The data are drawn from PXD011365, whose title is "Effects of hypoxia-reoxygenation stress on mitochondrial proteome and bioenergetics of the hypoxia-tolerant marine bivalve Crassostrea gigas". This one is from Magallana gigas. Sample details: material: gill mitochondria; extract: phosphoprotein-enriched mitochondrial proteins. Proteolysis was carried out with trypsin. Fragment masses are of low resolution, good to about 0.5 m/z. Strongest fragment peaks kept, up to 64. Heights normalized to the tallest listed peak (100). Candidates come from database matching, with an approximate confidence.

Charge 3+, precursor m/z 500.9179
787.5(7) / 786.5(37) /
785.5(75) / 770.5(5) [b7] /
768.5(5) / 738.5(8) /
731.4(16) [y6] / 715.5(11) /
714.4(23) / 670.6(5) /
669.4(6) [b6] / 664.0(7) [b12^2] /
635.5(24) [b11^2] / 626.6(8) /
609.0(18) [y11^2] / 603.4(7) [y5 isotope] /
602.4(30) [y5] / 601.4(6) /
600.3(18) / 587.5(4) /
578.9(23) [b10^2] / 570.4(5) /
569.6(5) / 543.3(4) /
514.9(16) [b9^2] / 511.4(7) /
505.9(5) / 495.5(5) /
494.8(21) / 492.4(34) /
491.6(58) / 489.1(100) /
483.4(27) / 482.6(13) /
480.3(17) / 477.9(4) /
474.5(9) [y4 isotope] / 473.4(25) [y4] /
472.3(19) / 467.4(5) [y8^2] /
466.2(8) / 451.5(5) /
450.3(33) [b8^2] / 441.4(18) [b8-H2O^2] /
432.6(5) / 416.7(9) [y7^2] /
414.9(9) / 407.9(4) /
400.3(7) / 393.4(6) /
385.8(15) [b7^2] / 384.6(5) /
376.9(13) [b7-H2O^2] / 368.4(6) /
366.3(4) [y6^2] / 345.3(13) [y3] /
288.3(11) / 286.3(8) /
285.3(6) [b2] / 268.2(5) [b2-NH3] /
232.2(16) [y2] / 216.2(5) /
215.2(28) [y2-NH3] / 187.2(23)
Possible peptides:
1. QRPGETTEEQIGR (very strong, 99%)
PTMs: none | Formula: C60H101N21O24 | Precursor mass error: -0.6 ppm | Share of listed intensity explained: 36% | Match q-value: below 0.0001 | Observed mass: 1499.732 Da | Stretches of unproven order: Q1-R2, P3-E5